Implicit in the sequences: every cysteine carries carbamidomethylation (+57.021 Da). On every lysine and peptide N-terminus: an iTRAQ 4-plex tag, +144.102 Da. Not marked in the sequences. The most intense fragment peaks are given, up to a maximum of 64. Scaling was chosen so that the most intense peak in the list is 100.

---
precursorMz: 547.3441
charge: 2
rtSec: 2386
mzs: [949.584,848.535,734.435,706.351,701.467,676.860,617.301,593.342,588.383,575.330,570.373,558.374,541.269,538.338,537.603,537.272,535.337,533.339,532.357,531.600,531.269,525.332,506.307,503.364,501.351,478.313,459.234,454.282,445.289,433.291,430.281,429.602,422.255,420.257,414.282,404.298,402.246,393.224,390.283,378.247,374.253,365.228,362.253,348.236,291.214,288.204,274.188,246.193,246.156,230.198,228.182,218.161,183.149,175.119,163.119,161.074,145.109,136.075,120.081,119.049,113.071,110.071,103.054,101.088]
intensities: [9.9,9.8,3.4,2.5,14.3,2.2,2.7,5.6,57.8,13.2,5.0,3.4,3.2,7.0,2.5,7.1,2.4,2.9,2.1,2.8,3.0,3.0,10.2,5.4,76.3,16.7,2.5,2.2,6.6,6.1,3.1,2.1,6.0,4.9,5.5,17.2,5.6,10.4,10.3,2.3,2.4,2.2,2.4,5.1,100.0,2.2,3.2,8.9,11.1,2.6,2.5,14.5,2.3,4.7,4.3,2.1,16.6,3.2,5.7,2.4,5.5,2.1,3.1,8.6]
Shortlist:
#1 TFISPIK [0.99]
Modifications: only the fixed ones
Chemical formula: C47[13C]6H88N10[15N]2O12
Calculated mass: 1092.6787 Da
Bond coverage: 6 of 6
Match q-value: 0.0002
Measured neutral mass: 1092.674 Da
Order not fixed by the main ion series: none
Annotated peaks: {"imm. F": 120.08, "intact tag": 145.11, "a(1)": 218.16, "b(1)": 246.16, "y(1)-17": 274.19, "y(1)": 291.21, "a(2)": 365.23, "b(2)": 393.22, "y(2)": 404.30, "a(3)": 478.31, "y(3)": 501.35, "b(3)": 506.31, "precursor-18^2+": 538.34, "y(4)-18": 570.37, "b(4)-18": 575.33, "y(4)": 588.38, "b(4)": 593.34, "y(5)": 701.47, "y(6)": 848.54}

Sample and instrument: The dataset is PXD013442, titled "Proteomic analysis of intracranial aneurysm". Taxon: Homo sapiens. The sample: material: brain vessel tissue; groups in itraq mix: control and three intracranial aneurysm subgroups (pooled). Protease: trypsin. Data were collected with HCD fragmentation on LTQ Orbitrap.